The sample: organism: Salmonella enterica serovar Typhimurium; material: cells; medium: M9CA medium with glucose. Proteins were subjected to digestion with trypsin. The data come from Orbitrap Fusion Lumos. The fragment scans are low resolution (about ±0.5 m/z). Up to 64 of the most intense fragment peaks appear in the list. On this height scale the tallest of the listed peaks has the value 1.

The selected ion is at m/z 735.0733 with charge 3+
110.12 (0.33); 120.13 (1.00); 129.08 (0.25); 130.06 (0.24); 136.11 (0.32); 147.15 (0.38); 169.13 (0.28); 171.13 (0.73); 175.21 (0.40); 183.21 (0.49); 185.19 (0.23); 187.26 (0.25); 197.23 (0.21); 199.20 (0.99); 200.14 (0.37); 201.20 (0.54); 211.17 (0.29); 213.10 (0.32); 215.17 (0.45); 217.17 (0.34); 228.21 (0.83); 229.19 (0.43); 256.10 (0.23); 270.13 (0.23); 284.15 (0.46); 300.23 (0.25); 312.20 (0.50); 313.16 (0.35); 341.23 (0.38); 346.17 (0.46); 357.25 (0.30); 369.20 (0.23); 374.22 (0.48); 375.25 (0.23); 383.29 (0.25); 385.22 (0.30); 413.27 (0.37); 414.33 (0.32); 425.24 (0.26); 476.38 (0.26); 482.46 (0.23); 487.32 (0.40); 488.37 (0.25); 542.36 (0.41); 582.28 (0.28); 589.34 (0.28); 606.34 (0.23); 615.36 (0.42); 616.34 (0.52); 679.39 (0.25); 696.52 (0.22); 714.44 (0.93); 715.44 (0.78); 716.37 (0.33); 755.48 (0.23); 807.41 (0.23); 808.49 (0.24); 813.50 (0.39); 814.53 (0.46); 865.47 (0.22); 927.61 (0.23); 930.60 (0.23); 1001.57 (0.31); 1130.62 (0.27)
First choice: VVITPGEPAGSGPDLVVQLAQR (probable)
Modified residues: none; Elemental formula: C97H163N27O31; Error: -1.3 ppm; Bonds covered: 10 of 21; Precursor neutral mass: 2202.198 Da; Residues whose order the peaks leave open: P5-P13, D14-L15, A20-Q21
Fragment matches: a2 (171.13); y1 (175.21); b2 (199.20); b3 (312.20); y3 (374.22); b4 (413.27); y4 (487.32); b13²⁺ (582.28); y11-H2O²⁺ (589.34); y5 (615.36); b7-NH3 (679.39); y6 (714.44); y7 (813.50)